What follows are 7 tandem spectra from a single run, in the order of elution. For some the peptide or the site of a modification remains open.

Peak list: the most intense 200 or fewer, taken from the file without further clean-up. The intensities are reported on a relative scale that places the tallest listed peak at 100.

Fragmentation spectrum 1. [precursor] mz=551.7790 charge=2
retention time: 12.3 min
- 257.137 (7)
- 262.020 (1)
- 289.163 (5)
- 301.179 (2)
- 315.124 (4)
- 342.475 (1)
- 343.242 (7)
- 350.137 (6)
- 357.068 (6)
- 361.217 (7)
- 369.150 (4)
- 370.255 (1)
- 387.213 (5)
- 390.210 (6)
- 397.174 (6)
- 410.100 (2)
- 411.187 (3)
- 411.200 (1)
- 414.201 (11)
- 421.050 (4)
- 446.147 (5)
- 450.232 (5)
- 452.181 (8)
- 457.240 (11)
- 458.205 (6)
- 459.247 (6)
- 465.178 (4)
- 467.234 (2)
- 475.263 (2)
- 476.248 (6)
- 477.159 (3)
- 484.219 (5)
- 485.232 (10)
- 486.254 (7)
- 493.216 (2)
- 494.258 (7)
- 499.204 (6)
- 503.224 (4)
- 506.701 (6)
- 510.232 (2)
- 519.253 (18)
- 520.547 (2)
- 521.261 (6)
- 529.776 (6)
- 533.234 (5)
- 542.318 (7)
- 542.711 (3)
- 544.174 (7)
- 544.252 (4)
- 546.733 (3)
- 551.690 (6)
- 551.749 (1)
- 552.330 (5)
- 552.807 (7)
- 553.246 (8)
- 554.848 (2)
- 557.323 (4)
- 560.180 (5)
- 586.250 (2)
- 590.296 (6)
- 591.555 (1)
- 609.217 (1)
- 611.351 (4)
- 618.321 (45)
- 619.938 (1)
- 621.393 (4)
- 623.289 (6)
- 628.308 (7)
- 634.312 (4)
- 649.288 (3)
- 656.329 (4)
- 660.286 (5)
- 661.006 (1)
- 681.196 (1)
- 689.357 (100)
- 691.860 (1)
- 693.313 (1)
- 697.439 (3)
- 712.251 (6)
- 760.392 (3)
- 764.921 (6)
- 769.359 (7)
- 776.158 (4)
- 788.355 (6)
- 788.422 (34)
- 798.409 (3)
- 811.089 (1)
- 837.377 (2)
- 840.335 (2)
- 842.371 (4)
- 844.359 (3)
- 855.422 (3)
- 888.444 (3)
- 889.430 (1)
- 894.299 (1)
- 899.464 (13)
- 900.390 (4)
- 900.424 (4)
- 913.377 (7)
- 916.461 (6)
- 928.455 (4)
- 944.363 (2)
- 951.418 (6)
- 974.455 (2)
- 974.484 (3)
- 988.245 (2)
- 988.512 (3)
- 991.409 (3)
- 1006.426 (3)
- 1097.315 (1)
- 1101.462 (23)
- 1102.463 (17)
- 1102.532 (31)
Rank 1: N(deam)AQVAVEQSR [fair, 80%] or NAQ(deam)VAVEQSR [speculative, 15%]
Same sequence; the site is what is uncertain.
Explained peaks, taking the likeliest candidate:
- 689.357: y_6
- 618.321: y_5
- 788.422: y_7
- 519.253: y_4
- 899.464: y_8-NH3
- 414.201: b_4
- 457.240: a_5
- 485.232: b_5
- 494.258: y_9²⁺
- 390.210: y_3
- 397.174: b_4-NH3
- 450.232: y_8-NH3²⁺
- 315.124: b_3
- 928.455: b_9
- 467.234: b_5-H2O

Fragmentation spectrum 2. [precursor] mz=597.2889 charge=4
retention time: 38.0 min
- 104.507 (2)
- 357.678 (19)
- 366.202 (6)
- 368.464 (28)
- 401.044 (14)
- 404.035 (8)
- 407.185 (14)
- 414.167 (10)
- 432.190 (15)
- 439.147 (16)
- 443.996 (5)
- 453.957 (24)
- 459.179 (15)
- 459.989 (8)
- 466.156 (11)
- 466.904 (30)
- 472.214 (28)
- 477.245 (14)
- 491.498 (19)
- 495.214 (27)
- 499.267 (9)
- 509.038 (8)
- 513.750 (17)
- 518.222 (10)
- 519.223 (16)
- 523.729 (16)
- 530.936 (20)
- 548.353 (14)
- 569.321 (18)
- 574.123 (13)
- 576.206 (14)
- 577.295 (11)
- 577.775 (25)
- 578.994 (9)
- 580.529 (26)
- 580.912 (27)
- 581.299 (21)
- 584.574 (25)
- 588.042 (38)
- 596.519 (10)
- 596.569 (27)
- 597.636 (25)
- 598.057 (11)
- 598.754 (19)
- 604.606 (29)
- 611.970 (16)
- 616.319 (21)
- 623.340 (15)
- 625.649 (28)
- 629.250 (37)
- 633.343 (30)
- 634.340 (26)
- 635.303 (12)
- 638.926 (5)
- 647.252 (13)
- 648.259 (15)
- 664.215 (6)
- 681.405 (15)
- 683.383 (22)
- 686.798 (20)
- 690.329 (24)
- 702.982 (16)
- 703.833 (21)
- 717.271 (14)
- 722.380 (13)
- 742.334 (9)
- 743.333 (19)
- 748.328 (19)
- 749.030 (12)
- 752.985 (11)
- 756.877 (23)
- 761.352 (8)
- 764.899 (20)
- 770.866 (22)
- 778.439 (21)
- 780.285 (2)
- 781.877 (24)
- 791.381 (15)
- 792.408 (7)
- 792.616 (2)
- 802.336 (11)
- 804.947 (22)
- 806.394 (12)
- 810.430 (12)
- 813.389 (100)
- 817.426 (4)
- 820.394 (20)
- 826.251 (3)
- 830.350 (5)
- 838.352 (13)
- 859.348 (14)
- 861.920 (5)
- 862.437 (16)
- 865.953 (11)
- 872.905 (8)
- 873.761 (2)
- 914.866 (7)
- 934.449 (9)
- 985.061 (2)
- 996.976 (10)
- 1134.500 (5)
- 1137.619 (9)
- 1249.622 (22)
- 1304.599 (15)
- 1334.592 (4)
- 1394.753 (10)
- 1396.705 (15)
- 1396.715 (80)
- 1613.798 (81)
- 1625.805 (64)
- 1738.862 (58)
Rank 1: TSQNSELN(deam)NMQDLVEDYKKK picked at isotope +1 [speculative, 35%] or something else [fair, 65%]
Explained peaks:
- 813.389: y_13²⁺
- 1396.715: y_11
- 1625.805: y_13
- 1738.862: y_14
- 629.250: b_6-H2O
- 633.343: y_10²⁺
- 690.329: y_17³⁺
- 743.333: b_7-NH3
- 569.321: y_9²⁺
- 519.223: b_5 13C
- 648.259: b_6 13C
- 681.405: y_5
- 548.353: y_4-H2O
- 647.252: b_6
- 810.430: y_6
- 518.222: b_5
- 414.167: b_4-NH3
- 742.334: b_7-H2O
- 934.449: y_15²⁺
- 1137.619: y_9

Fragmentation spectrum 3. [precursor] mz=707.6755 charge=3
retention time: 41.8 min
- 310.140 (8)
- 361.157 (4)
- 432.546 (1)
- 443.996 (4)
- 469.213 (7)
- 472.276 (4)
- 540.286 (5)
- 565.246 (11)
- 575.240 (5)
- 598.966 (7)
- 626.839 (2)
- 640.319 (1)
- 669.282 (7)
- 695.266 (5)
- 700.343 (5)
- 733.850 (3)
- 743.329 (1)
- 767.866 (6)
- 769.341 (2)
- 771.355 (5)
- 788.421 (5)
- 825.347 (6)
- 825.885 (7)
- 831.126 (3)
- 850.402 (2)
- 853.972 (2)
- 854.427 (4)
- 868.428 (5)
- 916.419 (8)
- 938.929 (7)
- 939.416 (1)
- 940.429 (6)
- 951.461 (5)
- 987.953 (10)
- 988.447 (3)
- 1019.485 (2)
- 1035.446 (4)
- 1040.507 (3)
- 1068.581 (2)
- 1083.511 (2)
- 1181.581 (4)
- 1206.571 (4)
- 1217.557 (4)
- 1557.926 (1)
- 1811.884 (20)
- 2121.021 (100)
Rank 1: T(-h2o)PEVTC(cam)VVVDVSHEDPEVK [speculative, 30%] or something else [fair, 70%]
Explained peaks:
- 2121.021: p
- 1811.884: y_16
- 987.953: b_18²⁺
- 310.140: b_3
- 767.866: b_14²⁺
- 940.429: y_8
- 868.428: b_8
- 1181.581: b_11
- 472.276: y_4
- 988.447: b_18²⁺ 13C
- 769.341: b_7
- 850.402: b_8-H2O
- 1019.485: y_18²⁺

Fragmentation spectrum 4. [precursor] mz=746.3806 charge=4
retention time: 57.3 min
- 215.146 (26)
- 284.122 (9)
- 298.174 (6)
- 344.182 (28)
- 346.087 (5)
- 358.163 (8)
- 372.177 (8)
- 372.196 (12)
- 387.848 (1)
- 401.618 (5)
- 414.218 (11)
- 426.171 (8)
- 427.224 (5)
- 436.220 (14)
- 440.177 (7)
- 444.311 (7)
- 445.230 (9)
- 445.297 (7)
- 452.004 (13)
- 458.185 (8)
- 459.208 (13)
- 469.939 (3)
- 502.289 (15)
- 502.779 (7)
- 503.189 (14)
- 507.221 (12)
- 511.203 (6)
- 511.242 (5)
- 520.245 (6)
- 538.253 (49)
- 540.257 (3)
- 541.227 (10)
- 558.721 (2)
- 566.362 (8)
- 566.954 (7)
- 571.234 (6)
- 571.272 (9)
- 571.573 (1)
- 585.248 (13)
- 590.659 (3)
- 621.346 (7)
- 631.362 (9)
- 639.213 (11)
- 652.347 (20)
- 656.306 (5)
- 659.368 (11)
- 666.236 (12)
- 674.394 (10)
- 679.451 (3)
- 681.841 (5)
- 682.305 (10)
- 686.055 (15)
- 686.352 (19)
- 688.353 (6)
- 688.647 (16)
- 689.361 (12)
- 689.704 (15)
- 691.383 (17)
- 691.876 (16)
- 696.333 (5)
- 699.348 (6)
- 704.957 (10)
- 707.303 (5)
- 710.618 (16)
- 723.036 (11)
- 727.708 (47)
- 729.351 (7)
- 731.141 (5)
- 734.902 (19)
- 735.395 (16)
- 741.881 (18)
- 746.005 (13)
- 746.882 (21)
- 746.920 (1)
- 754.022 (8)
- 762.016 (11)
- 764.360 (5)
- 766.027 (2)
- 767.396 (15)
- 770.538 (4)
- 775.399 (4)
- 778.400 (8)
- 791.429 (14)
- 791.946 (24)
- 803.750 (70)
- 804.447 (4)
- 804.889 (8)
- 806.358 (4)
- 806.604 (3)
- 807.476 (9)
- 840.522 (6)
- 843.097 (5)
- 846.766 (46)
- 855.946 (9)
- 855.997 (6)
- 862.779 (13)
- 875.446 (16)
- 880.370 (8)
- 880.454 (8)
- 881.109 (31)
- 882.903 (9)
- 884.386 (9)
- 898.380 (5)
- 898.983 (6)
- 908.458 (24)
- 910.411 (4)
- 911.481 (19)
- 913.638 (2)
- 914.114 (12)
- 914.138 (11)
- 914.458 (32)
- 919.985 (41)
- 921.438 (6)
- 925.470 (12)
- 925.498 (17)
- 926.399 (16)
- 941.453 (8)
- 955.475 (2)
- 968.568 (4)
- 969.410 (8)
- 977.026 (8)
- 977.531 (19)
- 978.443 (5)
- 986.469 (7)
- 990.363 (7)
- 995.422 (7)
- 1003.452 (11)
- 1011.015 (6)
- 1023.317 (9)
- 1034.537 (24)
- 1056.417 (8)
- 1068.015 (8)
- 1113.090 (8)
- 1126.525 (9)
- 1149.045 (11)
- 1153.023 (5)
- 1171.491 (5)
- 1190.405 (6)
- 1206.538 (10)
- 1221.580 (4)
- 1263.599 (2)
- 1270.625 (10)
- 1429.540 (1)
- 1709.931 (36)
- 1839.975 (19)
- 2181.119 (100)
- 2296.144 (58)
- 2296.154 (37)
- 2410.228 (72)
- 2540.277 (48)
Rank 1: ELTTEIDN(deam)NIEQISSYKSEITELRR [tentative, 60%] or ELTTEIDNN(deam)IEQISSYKSEITELRR [speculative, 25%] or ELTTEIDNNIEQ(deam)ISSYKSEITELRR [speculative, 5%]
Same sequence; the site is what is uncertain.
Explained peaks, taking the likeliest candidate:
- 2181.119: y_18
- 803.750: y_20³⁺
- 2296.144: y_19
- 727.708: y_18³⁺
- 846.766: y_21³⁺
- 919.985: y_15²⁺
- 1709.931: y_14
- 344.182: b_3
- 734.902: y_12²⁺
- 911.481: y_15-NH3²⁺
- 741.881: p-H2O⁴⁺
- 691.383: y_11²⁺
- 502.289: y_8²⁺
- 791.429: y_13²⁺
- 459.208: internal-TEID
- 689.361: y_17³⁺
- 914.138: y_23³⁺
- 674.394: y_5
- 445.230: b_4
- 1126.525: b_10-H2O
- 358.163: internal-EID
- 880.454: y_22³⁺
- 444.311: y_3
- 427.224: b_4-H2O

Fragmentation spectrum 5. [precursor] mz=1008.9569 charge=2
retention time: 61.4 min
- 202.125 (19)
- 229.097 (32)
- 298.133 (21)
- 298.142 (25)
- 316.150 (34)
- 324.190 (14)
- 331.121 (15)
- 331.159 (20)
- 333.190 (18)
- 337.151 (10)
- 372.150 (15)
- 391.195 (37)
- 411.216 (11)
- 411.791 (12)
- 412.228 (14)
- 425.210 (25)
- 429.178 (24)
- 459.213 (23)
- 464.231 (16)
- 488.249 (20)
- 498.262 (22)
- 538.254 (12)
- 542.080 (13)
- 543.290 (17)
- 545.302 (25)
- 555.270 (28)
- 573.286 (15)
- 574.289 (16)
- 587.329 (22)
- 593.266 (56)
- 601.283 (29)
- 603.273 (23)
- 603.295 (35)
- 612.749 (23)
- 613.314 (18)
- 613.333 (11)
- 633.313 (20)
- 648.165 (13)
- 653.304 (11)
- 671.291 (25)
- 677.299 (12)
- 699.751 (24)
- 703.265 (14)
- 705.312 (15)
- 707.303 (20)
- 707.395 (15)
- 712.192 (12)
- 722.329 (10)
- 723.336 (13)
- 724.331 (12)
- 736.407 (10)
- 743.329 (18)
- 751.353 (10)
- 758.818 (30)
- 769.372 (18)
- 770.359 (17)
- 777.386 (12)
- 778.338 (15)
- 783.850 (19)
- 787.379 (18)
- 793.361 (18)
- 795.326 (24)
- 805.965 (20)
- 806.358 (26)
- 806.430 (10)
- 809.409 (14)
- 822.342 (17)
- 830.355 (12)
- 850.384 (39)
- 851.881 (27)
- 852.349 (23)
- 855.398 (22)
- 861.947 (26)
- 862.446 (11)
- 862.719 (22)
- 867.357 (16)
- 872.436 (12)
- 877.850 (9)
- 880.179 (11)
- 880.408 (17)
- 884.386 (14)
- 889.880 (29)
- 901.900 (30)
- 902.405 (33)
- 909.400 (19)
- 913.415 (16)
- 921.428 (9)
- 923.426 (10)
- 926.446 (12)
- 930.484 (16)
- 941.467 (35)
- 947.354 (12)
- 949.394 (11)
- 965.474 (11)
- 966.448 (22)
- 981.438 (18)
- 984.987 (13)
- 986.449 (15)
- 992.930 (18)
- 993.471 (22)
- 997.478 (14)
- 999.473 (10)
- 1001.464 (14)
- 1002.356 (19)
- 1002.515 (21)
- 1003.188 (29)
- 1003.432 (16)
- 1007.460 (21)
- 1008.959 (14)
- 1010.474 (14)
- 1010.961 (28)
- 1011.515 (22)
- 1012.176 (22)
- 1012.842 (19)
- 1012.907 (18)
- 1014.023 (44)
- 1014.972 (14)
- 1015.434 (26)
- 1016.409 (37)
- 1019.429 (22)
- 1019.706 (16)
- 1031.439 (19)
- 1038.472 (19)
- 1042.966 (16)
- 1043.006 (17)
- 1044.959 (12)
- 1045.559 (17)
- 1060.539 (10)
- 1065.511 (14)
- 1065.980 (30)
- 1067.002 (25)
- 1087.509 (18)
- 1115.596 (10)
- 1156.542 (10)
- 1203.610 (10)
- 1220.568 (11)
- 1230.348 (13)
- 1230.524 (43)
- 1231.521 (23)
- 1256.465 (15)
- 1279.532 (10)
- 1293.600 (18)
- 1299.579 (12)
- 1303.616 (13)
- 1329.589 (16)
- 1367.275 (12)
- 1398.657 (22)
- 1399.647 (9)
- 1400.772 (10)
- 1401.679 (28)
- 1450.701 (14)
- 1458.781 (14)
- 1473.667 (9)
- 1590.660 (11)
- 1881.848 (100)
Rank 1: DVTLN(deam)GSVSQMYQEMASR [firm, 98%]
Explained peaks:
- 593.266: y_5
- 1230.524: y_10
- 316.150: b_3
- 902.405: y_16²⁺ 13C
- 901.900: y_16²⁺
- 601.283: b_6
- 1015.434: y_8
- 298.142: b_3-H2O
- 671.291: b_7-NH3
- 1231.521: y_10 13C
- 769.372: b_8-H2O
- 787.379: b_8
- 333.190: y_3
- 770.359: b_8-NH3
- 1329.589: y_11
- 464.231: y_4
- 867.357: y_7-NH3
- 573.286: a_6
- 1008.959: p²⁺
- 884.386: y_7
- 411.216: b_4-H2O
- 1279.532: b_12-NH3
- 1473.667: y_13

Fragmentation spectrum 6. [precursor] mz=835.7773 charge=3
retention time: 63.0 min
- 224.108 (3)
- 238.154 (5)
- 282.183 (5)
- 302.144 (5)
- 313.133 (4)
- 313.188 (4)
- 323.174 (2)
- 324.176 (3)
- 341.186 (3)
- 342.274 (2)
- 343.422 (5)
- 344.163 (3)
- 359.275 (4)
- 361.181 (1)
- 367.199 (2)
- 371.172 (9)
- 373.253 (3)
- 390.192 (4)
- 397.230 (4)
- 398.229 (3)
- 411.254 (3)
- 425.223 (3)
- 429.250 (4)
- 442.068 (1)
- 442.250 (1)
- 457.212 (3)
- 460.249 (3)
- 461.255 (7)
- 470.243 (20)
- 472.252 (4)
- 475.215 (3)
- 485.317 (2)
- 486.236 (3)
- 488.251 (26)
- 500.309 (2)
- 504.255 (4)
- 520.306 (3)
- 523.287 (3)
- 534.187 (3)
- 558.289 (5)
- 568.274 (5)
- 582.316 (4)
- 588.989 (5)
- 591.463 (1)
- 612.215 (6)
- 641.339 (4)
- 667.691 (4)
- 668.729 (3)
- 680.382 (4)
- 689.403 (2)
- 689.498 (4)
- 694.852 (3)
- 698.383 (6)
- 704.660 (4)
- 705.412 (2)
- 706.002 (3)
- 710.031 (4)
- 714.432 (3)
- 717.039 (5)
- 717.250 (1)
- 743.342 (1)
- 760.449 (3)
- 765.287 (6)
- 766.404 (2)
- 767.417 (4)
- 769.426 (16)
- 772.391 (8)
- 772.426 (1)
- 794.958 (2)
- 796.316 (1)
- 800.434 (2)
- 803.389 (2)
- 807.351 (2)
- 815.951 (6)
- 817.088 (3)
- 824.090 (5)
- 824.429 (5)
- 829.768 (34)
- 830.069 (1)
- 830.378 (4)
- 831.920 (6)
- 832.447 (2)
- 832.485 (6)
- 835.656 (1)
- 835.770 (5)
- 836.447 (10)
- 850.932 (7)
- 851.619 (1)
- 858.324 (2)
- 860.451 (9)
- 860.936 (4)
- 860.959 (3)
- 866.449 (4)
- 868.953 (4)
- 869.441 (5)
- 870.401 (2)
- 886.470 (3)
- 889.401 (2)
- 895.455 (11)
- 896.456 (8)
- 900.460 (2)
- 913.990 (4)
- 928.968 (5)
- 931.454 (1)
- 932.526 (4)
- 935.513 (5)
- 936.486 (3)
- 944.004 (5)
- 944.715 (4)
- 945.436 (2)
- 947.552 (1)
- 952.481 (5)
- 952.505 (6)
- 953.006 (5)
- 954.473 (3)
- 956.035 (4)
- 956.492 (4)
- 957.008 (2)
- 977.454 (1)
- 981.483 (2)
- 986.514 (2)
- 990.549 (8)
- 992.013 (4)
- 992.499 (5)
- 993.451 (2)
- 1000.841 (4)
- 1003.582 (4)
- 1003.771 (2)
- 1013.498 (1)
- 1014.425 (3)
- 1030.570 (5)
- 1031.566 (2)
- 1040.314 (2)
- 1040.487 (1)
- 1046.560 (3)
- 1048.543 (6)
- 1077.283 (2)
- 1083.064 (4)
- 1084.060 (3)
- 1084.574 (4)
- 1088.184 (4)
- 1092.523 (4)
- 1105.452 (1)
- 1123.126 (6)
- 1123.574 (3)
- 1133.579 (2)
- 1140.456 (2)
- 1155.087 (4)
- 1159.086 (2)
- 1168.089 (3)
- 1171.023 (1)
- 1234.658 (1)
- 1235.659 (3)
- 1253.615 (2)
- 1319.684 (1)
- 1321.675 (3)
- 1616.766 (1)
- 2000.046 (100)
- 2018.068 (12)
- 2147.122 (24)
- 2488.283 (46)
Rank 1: GPSVFPLAP(ox)SSKSTSGGTAALGC(cam)LVK [speculative, 30%] or something else [fair, 70%]
Explained peaks:
- 2000.046: y_21-H2O
- 829.768: p-H2O³⁺
- 488.251: b_5
- 2147.122: y_22-H2O
- 470.243: b_5-H2O
- 769.426: b_8
- 2018.068: y_21
- 895.455: y_19-H2O²⁺
- 860.451: y_18-NH3²⁺
- 952.505: y_20-NH3²⁺
- 698.383: b_7
- 558.289: y_12-H2O²⁺
- 282.183: internal-PLA
- 835.770: p³⁺
- 953.006: y_20-NH3²⁺ 13C
- 956.492: b_21-H2O²⁺
- 313.188: a_4
- 932.526: y_9
- 1083.064: y_22²⁺
- 429.250: internal-FPLA
- 868.953: y_18²⁺
- 680.382: b_7-H2O
- 1046.560: y_11
- 341.186: b_4
- 860.959: y_18-NH3²⁺ 13C
- 1321.675: y_14
- 760.449: y_7
- 1123.574: y_23-H2O²⁺
- 1133.579: y_12
- 323.174: b_4-H2O
- 900.460: b_20-NH3²⁺
- 689.403: y_6
- 1234.658: y_13

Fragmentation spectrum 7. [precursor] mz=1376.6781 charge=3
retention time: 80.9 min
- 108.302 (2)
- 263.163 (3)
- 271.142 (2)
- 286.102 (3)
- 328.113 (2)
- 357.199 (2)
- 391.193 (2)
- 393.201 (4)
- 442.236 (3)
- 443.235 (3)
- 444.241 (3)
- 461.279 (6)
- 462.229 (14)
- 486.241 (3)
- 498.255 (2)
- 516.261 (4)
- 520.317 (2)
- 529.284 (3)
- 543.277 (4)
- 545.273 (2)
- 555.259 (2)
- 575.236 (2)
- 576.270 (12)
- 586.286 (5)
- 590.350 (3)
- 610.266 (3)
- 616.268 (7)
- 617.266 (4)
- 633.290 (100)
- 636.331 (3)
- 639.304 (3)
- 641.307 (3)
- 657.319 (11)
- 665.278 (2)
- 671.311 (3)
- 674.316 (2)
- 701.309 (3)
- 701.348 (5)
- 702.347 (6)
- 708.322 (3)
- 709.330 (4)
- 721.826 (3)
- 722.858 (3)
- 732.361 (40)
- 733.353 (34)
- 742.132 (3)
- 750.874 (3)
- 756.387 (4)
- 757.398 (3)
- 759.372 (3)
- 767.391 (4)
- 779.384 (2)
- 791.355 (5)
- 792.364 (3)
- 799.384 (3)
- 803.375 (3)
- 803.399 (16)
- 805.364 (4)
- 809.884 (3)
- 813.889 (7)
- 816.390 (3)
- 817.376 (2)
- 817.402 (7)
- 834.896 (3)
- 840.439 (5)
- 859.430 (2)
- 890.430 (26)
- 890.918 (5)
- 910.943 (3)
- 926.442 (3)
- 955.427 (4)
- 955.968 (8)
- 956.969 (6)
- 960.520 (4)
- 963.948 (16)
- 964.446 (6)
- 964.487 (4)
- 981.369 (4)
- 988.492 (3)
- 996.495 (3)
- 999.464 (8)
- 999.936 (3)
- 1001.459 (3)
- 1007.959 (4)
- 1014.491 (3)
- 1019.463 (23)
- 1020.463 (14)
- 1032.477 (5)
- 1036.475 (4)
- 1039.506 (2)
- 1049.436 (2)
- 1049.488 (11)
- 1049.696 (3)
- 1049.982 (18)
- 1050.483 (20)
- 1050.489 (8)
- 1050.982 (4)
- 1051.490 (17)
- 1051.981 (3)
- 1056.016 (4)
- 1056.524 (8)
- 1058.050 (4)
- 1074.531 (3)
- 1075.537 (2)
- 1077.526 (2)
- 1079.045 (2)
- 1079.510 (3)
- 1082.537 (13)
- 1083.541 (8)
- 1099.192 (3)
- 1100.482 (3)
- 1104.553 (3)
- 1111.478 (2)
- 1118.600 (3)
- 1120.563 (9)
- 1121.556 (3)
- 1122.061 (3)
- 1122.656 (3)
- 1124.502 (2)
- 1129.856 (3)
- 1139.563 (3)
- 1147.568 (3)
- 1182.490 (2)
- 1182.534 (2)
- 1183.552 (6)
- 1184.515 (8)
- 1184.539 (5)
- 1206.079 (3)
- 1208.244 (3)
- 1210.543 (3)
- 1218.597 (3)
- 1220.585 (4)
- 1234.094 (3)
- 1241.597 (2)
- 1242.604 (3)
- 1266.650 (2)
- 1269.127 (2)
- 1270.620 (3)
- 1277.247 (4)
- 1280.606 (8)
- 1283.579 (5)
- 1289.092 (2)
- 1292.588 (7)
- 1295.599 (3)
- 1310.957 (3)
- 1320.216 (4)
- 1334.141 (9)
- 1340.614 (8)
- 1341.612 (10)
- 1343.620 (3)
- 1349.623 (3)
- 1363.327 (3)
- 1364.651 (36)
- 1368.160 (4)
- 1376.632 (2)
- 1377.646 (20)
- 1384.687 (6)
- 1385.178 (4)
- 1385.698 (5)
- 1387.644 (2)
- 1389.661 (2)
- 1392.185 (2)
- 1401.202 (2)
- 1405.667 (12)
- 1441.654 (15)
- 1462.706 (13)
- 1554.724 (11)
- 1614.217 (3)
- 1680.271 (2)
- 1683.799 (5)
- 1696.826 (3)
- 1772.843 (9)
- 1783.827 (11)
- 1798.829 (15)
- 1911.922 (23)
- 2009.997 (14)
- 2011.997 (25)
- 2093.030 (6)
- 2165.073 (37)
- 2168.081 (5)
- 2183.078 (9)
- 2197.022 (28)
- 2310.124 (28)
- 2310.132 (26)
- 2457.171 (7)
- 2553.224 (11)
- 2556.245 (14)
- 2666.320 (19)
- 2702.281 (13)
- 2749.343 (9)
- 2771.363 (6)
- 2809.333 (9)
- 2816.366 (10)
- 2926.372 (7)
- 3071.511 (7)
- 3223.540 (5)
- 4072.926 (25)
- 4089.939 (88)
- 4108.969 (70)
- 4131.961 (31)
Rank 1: RVMECLASGILLPGGPGLHDPCERDPTDALSYM(ox)TIQQK [tentative, 40%] or RVMECLASGILLP(ox)GGPGLHDPCERDPTDALSYMTIQQK [speculative, 5%] or RVMECLASGILLPGGPGLHDPCERDP(ox)TDALSYMTIQQK [speculative, 5%] or RVMECLASGILLPGGP(ox)GLHDPCERDPTDALSYMTIQQK [speculative, 5%] or something else [tentative, 45%]
Same sequence; the site is what is uncertain.
Explained peaks, taking the likeliest candidate:
- 732.361: b_6
- 1364.651: y_25-NH3²⁺
- 890.430: b_8
- 1911.922: y_16
- 803.399: b_7
- 657.319: y_11²⁺
- 999.464: y_17-NH3²⁺
- 813.889: y_14²⁺
- 516.261: b_4
- 1007.959: y_17²⁺
- 805.364: y_14-NH3²⁺
- 393.201: b_7-H2O²⁺
- 756.387: y_13²⁺
- 996.495: y_8-H2O
- 1242.604: b_24-H2O²⁺
- 1014.491: y_8
- 498.255: b_4-H2O
- 1182.534: y_20²⁺

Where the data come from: The digesting enzyme was trypsin. The mass spectrometer used for acquisition was Q Exactive.